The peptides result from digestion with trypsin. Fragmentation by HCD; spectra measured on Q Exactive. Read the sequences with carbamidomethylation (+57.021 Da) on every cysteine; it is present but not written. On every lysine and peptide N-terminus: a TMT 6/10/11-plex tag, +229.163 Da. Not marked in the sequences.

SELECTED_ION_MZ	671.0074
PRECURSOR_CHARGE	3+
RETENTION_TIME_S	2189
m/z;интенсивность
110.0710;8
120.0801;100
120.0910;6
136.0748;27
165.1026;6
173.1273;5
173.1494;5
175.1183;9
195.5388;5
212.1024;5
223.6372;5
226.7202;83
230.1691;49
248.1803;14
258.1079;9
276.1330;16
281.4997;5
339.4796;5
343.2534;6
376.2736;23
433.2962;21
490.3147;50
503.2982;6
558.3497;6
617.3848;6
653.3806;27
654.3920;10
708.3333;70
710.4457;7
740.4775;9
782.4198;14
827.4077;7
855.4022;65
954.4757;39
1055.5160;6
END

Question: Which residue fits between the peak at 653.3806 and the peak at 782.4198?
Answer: The gap amounts to 129.0392; the matching residue is glutamate (E) at residue mass 129.0426.

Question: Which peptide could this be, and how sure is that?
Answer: EYADFVFQEYGGK (99%)

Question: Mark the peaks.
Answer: 376.2736 y1, 433.2962 y2, 490.3147 y3, 653.3806 y4, 782.4198 y5, 708.3333 b4, 855.4022 b5, 954.4757 b6, 827.4077 a5, 258.1079 int QE, 276.1330 int FQ, 120.0801 immonium F, 136.0748 immonium Y, 230.1691 tag ion, 654.3920 y4 isotope